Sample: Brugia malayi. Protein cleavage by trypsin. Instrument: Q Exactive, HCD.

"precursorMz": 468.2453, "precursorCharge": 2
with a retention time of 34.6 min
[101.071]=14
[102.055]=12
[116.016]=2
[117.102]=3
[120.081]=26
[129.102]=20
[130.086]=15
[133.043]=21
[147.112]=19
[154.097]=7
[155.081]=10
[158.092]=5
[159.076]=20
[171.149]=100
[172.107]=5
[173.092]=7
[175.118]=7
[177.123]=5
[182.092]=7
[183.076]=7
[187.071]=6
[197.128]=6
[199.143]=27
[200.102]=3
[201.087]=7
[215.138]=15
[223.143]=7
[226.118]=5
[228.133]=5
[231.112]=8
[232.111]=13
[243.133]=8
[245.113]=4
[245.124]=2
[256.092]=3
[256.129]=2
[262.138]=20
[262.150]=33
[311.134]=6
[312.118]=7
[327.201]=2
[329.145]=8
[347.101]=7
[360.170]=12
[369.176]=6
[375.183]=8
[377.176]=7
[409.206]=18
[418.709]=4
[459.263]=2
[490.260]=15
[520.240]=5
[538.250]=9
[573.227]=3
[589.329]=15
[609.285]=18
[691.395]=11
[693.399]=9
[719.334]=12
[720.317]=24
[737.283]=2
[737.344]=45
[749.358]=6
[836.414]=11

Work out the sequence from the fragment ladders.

The precursor is at m/z 468.2453, its charge is 2+, and its neutral mass is 934.476 Da.

From a start of water plus a proton (19.018), the y ions read from the C-terminal end:
y1 147.112: +128.094 = K
y2 262.138: +115.026 = D
y3 409.206: +147.068 = F
y4 538.250: +129.044 = E
y5 609.285: +71.035 = A
y6 737.344: +128.059 = Q
y7 836.414: +99.070 = V
From the end of the y ladder to the whole peptide (MH+): 99.07 = V

b series, read from the N-terminus, beginning at a proton (1.007):
b2 199.143: +198.136 = tentatively V + V
b3 327.201: +128.058 = Q

The peptide matched here is VVQAEFDK; its mass is calculated as 934.476 Da.

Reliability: 99%
Labelled peaks: immonium Q = 101.071, immonium E = 102.055, immonium F = 120.081, y1-H2O = 129.102, y1-NH3 = 130.086, y1 = 147.112, a2 = 171.149, int QA-CO = 172.107, int AE-CO = 173.092, int AE-H2O = 183.076, b2 = 199.143, int QA = 200.102, int AE = 201.087, int VQ = 228.133, y2-NH3 = 245.113, y2 = 262.138, int QAE-H2O = 311.134, b3 = 327.201, int QAE = 329.145, y6-H2O++ = 360.170, y6++ = 369.176, y3 = 409.206, y7++ = 418.709, y4-H2O = 520.240, y4 = 538.250, y5 = 609.285, y6-H2O = 719.334, y6-NH3 = 720.317, y6 = 737.344, y7 = 836.414